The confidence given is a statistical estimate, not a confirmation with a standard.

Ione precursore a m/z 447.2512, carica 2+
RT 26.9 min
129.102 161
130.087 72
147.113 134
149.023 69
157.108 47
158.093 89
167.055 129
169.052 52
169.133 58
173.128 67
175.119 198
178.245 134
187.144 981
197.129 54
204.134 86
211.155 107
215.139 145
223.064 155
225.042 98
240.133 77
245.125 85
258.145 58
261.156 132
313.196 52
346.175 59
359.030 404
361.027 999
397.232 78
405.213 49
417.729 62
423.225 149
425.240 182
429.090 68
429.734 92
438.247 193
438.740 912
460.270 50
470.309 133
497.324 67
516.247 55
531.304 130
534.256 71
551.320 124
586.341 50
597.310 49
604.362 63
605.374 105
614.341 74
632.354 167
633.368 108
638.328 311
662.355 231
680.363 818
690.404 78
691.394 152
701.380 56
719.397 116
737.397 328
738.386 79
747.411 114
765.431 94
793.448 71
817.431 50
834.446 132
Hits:
1. RVGFATSR, probability 99%
Modifications: none; Molecular formula: C38H64N14O11; Monoisotopic mass: 892.4879 Da; Matched intensity: 30%; Cleavages seen: 7 of 7; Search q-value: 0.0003; Source protein: Aspartic protease 3 (asp-3, P55956); Position in protein: 388-395; Organism: Caenorhabditis elegans
Fragment ions: 157.11 -> y1-H2O; 158.09 -> y1-NH3; 175.12 -> y1; 245.13 -> y2-NH3; 313.20 -> b3; 346.18 -> y3-NH3; 438.25 -> precursor-H2O²⁺; 438.74 -> precursor-NH3²⁺; 460.27 -> b4; 531.30 -> b5; 604.36 -> a6; 614.34 -> b6-H2O; 632.35 -> b6; 638.33 -> y6; 691.39 -> a7; 701.38 -> b7-H2O; 719.40 -> b7; 737.40 -> y7
Likely also present: TIEKFEK (2+, m/z 447.75): 147.11 -> y1; 215.14 -> b2; 423.23 -> y3; 551.32 -> y4; 680.36 -> y5; 793.45 -> y6

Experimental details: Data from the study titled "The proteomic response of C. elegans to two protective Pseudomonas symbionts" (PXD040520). Material from Caenorhabditis elegans was analysed. Digestion of the proteins employed trypsin. MS/MS on Orbitrap Fusion Lumos, fragmentation by HCD.